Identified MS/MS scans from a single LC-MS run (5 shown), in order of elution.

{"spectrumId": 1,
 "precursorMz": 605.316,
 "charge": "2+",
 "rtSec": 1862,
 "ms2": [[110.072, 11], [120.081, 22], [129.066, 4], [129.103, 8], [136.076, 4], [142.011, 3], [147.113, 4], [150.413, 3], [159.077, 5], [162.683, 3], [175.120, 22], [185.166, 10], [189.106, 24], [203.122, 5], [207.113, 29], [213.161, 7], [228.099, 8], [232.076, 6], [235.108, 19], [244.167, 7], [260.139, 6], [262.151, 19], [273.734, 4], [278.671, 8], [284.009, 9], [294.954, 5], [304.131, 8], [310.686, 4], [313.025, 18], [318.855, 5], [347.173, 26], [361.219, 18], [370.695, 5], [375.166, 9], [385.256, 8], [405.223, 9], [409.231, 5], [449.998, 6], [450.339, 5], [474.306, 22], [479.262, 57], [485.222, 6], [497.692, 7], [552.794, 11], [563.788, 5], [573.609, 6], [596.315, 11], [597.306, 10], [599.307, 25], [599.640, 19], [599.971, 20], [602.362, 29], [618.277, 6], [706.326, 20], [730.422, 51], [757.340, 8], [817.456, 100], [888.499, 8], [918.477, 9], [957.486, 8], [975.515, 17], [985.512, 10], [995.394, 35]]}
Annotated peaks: 175.120 [y1], 262.151 [y2], 361.219 [y3], 474.306 [y4], 602.362 [y5], 730.422 [y7], 817.456 [y8], 409.231 [y8^2], 888.499 [y9], 975.515 [y10], 235.108 [b2], 479.262 [y10-H2O^2], 552.794 [y11-H2O^2], 304.131 [b3-H2O], 375.166 [b4-H2O], 207.113 [a2], 596.315 [parent-H2O^2], 129.066 [int GA], 159.077 [int SA], 185.166 [int IV-CO], 213.161 [int IV], 120.081 [imm F]
Best hit: SFSASGAQIVSR (99%)
Theoretical neutral mass: 1208.6149 Da
Share of listed intensity explained: 55%
Stretches of unproven order: S1-F2, G6-A7

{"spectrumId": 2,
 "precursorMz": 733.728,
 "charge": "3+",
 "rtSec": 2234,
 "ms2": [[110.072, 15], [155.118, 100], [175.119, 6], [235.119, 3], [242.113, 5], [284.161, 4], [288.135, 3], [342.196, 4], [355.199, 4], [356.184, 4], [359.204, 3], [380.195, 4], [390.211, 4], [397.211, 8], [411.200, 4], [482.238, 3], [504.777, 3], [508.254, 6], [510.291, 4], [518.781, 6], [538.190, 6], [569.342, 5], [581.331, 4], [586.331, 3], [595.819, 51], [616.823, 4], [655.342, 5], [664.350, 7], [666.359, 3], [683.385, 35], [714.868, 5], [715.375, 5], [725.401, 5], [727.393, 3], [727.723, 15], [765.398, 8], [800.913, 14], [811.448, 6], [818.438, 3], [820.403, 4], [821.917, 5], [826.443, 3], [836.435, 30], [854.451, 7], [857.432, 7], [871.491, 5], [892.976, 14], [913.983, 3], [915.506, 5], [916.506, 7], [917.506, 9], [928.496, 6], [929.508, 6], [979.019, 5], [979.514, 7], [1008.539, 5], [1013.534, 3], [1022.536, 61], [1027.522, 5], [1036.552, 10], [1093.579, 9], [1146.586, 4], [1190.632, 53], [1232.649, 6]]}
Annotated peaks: 175.119 [y1], 390.211 [y4], 586.331 [y6], 683.385 [y7], 342.196 [y7^2], 811.448 [y8], 1036.552 [y10], 518.781 [y10^2], 1093.579 [y11], 1190.632 [y12], 595.819 [y12^2], 664.350 [y13^2], 714.868 [y14^2], 765.398 [y15^2], 800.913 [y16^2], 836.435 [y17^2], 892.976 [y18^2], 928.496 [y19^2], 979.019 [y20^2], 1022.536 [y21^2], 666.359 [y7-NH3], 655.342 [y13-H2O^2], 1013.534 [y21-H2O^2], 397.211 [b4-H2O], 510.291 [b5-H2O], 581.331 [b6-H2O], 727.723 [parent-H2O^3], 235.119 [int HP], 380.195 [int PGPQ], 411.200 [int ATTH], 508.254 [int PGPQQ], 110.072 [imm H], 715.375 [y14^2+i], 979.514 [y20^2+i]
Best hit: [+42.0106]-LSTALAATTHPGPQQPPVGASR (90%)
Theoretical neutral mass: 2198.1444 Da
Share of listed intensity explained: 64%
Stretches of unproven order: P13-Q14, P17-V18, G19-S21

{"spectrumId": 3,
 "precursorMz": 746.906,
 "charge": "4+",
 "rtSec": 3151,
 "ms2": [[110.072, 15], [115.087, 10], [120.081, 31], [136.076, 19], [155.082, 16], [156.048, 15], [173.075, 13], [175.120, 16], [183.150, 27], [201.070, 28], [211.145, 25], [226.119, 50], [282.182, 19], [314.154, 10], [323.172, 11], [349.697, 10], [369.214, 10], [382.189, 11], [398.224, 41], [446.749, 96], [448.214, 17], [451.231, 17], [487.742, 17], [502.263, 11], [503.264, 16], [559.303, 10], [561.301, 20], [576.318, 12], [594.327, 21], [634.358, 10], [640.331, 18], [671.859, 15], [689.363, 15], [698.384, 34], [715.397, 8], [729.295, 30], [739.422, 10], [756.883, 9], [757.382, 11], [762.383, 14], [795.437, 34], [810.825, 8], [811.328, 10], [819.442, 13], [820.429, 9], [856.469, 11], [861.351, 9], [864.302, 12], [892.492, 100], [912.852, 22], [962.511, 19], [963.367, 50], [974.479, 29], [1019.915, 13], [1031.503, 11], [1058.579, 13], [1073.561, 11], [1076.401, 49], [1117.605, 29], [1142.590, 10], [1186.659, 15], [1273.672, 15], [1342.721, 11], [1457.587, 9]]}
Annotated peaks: 175.120 [y1], 502.263 [y4], 698.384 [y6], 349.697 [y6^2], 795.437 [y7], 398.224 [y7^2], 892.492 [y8], 446.749 [y8^2], 1117.605 [y10], 559.303 [y10^2], 1342.721 [y13], 671.859 [y13^2], 640.331 [b7], 1273.672 [b14], 1142.590 [b13-H2O], 226.119 [int PGA], 282.182 [int PLA], 323.172 [int PQP], 369.214 [int PLAS], 451.231 [int PGAPQ], 503.264 [y4+i]
Best hit: LSPGPSTPPGAPTLPLASPGAPQPPPVTPER picked at isotope +1 (90%)
Theoretical neutral mass: 2982.5815 Da
Share of listed intensity explained: 44%
Stretches of unproven order: L1-T7, P8-L14, P15-S18, P19-A21, P22-Q23, P26-V27, T28-E30

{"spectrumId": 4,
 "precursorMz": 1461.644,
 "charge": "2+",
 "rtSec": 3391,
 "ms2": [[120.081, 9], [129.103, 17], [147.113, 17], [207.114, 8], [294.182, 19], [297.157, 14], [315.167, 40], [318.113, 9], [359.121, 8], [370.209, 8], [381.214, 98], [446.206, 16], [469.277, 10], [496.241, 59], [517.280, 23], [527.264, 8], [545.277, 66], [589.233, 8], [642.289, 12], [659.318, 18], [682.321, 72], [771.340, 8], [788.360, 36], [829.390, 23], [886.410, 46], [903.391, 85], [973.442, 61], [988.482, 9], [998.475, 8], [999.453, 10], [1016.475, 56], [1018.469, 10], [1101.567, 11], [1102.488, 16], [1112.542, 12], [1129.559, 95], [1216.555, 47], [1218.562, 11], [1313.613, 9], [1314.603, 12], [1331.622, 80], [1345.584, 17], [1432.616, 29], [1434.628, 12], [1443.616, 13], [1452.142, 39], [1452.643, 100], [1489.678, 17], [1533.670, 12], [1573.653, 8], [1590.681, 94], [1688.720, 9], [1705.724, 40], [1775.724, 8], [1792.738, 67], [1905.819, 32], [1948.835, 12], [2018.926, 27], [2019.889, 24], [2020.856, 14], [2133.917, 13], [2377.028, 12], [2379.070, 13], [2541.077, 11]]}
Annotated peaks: 147.113 [y1], 294.182 [y2], 381.214 [y3], 496.241 [y4], 682.321 [y5], 829.390 [y6], 886.410 [y7], 973.442 [y8], 1102.488 [y9], 1345.584 [y11], 1432.616 [y12], 1533.670 [y13], 1590.681 [y14], 1792.738 [y16], 1905.819 [y17], 2018.926 [y18], 2133.917 [y19], 2377.028 [y21], 315.167 [b3], 446.206 [b4], 545.277 [b5], 659.318 [b6], 788.360 [b7], 903.391 [b8], 1016.475 [b9], 1129.559 [b10], 1331.622 [b12], 1489.678 [b14], 1948.835 [b18], 2541.077 [b23], 129.103 [y1-H2O], 1573.653 [y14-NH3], 1775.724 [y16-NH3], 297.157 [b3-H2O], 527.264 [b5-H2O], 642.289 [b6-NH3], 771.340 [b7-NH3], 998.475 [b9-H2O], 999.453 [b9-NH3], 1112.542 [b10-NH3], 1313.613 [b12-H2O], 1314.603 [b12-NH3], 1688.720 [b16-NH3], 517.280 [a5], 988.482 [a9], 1101.567 [a10], 1452.142 [parent-H2O^2], 1452.643 [parent-NH3^2], 318.113 [int ADM], 359.121 [int NED], 120.081 [imm F]
Best hit: KADMVNEDLLSDGTSENESGFWDSFK picked at isotope +1 (90%)
Theoretical neutral mass: 2920.2709 Da
Share of listed intensity explained: 88%
Stretches of unproven order: K1-D3, S11-D12, E16-N17

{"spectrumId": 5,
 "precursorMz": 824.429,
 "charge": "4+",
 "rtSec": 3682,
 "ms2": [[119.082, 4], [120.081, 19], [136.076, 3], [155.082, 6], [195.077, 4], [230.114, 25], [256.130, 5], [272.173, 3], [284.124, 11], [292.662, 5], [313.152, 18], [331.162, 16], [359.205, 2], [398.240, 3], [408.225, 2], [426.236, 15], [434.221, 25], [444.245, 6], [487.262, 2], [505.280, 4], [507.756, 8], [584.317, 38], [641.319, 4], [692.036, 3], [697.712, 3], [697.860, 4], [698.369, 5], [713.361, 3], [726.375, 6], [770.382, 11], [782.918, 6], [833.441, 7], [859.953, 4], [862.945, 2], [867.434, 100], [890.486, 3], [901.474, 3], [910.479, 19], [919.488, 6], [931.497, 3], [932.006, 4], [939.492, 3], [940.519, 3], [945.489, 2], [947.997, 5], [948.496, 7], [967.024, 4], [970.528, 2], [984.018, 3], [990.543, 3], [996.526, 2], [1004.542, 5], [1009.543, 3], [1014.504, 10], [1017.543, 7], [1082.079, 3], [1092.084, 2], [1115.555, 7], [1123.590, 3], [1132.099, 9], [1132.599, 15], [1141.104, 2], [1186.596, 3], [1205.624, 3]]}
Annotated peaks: 272.173 [y2], 359.205 [y3], 487.262 [y5], 584.317 [y6], 292.662 [y6^2], 713.361 [y7], 770.382 [y8], 867.434 [y9], 434.221 [y9^2], 1014.504 [y10], 507.756 [y10^2], 1115.555 [y11], 1186.596 [y12], 230.114 [b2], 331.162 [b3], 444.245 [b4], 862.945 [b18^2], 919.488 [b19^2], 947.997 [b20^2], 1004.542 [b21^2], 1141.104 [b24^2], 313.152 [b3-H2O], 426.236 [b4-H2O], 910.479 [b19-H2O^2], 1132.099 [b24-H2O^2], 1132.599 [b24-NH3^2], 1205.624 [b25-H2O^2], 155.082 [int GP], 256.130 [int SPA], 284.124 [int PGE], 120.081 [imm F], 948.496 [b20^2+i]
Best hit: TQTLPTSPAGAHGPHSLALGLTATFPGEPGASPR (99%)
Theoretical neutral mass: 3293.6793 Da
Share of listed intensity explained: 78%
Stretches of unproven order: T1-Q2, P5-A18, G30-A31, P33-R34

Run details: Material from Homo sapiens was analysed. Proteolytic enzyme: trypsin. Fragmentation mode: HCD.